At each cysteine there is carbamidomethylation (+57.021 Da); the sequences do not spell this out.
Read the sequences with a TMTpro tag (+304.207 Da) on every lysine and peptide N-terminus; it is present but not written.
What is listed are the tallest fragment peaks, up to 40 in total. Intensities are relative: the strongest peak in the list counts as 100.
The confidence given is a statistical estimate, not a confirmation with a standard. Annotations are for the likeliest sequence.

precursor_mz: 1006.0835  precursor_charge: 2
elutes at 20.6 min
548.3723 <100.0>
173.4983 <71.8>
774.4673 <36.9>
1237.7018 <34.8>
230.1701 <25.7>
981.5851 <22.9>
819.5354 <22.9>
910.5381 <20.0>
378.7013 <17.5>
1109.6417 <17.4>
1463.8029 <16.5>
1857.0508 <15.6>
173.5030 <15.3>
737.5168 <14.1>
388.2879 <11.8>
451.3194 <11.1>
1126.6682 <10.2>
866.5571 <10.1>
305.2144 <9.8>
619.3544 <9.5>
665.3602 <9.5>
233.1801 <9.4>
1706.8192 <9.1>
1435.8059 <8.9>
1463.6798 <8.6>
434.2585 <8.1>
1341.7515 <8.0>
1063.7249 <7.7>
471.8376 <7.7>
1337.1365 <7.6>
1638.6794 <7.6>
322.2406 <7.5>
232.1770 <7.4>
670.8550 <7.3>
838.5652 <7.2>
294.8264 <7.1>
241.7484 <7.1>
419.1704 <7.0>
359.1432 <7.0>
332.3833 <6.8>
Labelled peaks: [(305.2144, "tag ion"), (451.3194, "y1"), (548.3723, "y2"), (619.3544, "b5++"), (737.5168, "b1"), (774.4673, "y4"), (838.5652, "a2"), (866.5571, "b2"), (981.5851, "b3"), (1109.6417, "b4"), (1237.7018, "b5"), (1435.8059, "a7"), (1463.8029, "b7")]
Leading candidate: KEDQQPEPK
Estimated probability: 0.99
Monoisotopic mass: 2010.1567 Da; Matched intensity: 46%; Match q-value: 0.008; Species: Rattus norvegicus; Measured neutral mass: 2010.152 Da

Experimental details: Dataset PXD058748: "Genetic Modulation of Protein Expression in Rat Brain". The sample comes from Rattus norvegicus. The sample: material: whole brain. Enzymatic digestion was performed using trypsin. Note that the data were acquired on Orbitrap Fusion with HCD fragmentation.